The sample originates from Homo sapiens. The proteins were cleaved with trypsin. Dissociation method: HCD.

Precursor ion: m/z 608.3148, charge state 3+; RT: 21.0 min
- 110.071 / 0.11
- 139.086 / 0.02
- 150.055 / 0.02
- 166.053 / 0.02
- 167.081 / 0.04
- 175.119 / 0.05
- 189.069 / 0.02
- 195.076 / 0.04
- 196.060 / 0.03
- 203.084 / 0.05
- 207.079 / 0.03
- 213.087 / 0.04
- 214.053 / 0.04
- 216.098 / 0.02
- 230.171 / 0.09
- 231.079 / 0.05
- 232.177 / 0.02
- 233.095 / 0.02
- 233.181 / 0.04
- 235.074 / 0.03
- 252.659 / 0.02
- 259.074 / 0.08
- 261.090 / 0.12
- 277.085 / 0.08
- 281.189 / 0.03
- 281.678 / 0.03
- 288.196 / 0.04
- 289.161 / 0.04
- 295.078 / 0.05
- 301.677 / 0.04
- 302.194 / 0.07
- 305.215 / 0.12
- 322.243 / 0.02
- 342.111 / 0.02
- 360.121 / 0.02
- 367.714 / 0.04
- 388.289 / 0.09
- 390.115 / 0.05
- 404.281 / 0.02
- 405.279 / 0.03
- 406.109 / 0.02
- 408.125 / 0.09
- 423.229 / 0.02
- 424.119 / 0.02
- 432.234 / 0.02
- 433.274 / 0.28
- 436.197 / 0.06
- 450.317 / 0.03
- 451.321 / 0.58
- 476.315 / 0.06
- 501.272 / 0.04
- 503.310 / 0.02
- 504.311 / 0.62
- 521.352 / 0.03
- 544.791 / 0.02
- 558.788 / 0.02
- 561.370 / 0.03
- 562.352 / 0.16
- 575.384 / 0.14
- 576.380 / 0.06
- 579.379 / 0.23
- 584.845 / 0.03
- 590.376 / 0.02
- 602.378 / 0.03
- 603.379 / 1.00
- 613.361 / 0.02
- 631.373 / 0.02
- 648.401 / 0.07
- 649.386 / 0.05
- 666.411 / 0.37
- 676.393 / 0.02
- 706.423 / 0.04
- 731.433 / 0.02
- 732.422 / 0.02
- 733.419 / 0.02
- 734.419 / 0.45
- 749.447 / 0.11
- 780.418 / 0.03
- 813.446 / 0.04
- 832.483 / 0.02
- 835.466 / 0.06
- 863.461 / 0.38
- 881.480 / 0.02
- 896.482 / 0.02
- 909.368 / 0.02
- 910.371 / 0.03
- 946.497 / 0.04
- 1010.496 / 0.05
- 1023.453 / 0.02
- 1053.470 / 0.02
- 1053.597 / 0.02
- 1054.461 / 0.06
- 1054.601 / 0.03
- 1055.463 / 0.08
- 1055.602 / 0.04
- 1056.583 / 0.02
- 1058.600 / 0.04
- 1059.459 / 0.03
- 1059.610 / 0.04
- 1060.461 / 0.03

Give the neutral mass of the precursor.
That works out to 1821.923 Da: (m/z − 1.00728) × 3.

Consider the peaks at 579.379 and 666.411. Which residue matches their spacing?
The gap equals 87.032 and corresponds to serine (S), which has a residue mass of 87.032.

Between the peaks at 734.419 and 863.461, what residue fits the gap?
A gap of 129.042 fits glutamate (E), residue mass 129.043.

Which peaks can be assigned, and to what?
b3: 603.379
b2: 504.311
y1: 451.321
b4: 734.419
b5: 863.461
y3: 666.411
b1: 433.274
y2: 579.379
y2-NH3: 562.352
a3: 575.384
tag ion: 305.215
int(ME): 261.090
y4-CH4SO: 749.447
int(MEM[Oxidation]): 408.125
int(EM[Oxidation]): 277.085
int(EM[Oxidation]-H2O): 259.074
y3-H2O: 648.401
a2: 476.315
a5: 835.466
int(M[Oxidation]M[Oxidation]): 295.078
b6: 1010.496
y3-NH3: 649.386
int(MEM[Oxidation]-H2O): 390.115
a4: 706.423
y4: 813.446
b6-CH4SO: 946.497
a1: 405.279
y2-H2O: 561.370
int(M[Oxidation]S): 235.074
int(M[Oxidation]S-CO): 207.079
y2-NH3²⁺: 281.678
int(ME-CO): 233.095
int(EM[Oxidation]M[Oxidation]-H2O): 406.109
y5-CH4SO: 896.482
int(SQ): 216.098
int(EM[Oxidation]M[Oxidation]): 424.119

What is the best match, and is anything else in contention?
1. [TMTpro]-QAVMEM[Oxidation]M[Oxidation]SQK[TMTpro] (confidence 99%)